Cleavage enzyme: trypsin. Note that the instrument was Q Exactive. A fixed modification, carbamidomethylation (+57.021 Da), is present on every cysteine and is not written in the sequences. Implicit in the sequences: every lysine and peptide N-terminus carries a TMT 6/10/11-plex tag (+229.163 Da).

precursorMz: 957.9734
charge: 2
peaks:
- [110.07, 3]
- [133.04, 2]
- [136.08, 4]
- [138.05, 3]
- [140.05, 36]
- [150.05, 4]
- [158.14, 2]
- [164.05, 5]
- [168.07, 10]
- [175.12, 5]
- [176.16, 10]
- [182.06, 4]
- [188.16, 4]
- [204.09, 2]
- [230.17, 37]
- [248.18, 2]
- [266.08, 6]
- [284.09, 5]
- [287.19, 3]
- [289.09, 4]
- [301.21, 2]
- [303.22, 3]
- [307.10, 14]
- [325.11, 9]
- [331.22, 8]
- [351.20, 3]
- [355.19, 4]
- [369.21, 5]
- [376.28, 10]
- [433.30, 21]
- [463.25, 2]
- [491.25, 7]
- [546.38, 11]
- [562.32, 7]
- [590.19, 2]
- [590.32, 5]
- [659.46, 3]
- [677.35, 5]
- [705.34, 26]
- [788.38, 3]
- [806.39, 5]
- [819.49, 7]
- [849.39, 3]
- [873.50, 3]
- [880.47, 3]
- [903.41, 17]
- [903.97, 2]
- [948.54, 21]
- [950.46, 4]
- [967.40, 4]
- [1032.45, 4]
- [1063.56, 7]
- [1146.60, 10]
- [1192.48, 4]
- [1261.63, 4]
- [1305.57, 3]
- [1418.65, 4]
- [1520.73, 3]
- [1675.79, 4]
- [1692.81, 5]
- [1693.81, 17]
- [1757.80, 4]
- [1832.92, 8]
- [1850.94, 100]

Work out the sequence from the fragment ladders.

The precursor at m/z 957.9734, charge 2+, has a neutral mass of 1913.932 Da.

y series, read from the C-terminus, starting from water plus a proton (19.018):
y1 376.28: +357.26 = K(+229.16)
y2 433.30: +57.02 = G
y3 546.38: +113.08 = L/I
y4 659.46: +113.08 = L/I
y5 819.49: +160.03 = C(+57.02)
y6 948.54: +129.05 = E
y7 1063.56: +115.02 = tentatively D
Step from the last y ion to MH+: 851.38 = a gap of unknown composition

Series: b; read from: N-terminus; start: a proton (1.007):
b1 331.22: +330.21 = T with the terminal +229.16
b2 491.25: +160.03 = C(+57.02)
b3 590.32: +99.07 = V
b4 705.34: +115.02 = D
b6 967.40: +262.06 = tentatively D + M(+15.99), order unknown

Across the two ladders, b 705.34 to the complement of y 1063.56: 147.05 = M(+15.99)

Result: TCVDM[Oxidation][gap 115.02]ECLLGK, incomplete where a mass is shown. Leu and Ile weigh the same, so both are written L.

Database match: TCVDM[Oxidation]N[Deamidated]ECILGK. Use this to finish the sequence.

115.02 Da is N[Deamidated], whose residues add up to 115.027.
Whole peptide: calculated 1913.930 Da, measured 1913.932.

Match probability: 99%
Assignments: y1 376.28 | y2 433.30 | y3 546.38 | y4 659.46 | y5 819.49 | y6 948.54 | y7 1063.56 | b1 331.22 | b2 491.25 | b3 590.32 | b4 705.34 | b6 967.40 | y8-CH4SO 1146.60 | y9-CH4SO 1261.63 | y11-CH4SO 1520.73 | b5-CH4SO 788.38 | b6-CH4SO 903.41 | b7-CH4SO 1032.45 | b8-CH4SO 1192.48 | b9-CH4SO 1305.57 | b10-CH4SO 1418.65 | a1 303.22 | a2 463.25 | a3 562.32 | a4 677.35 | imm(C(cam)) 133.04 | cleaved tag 230.17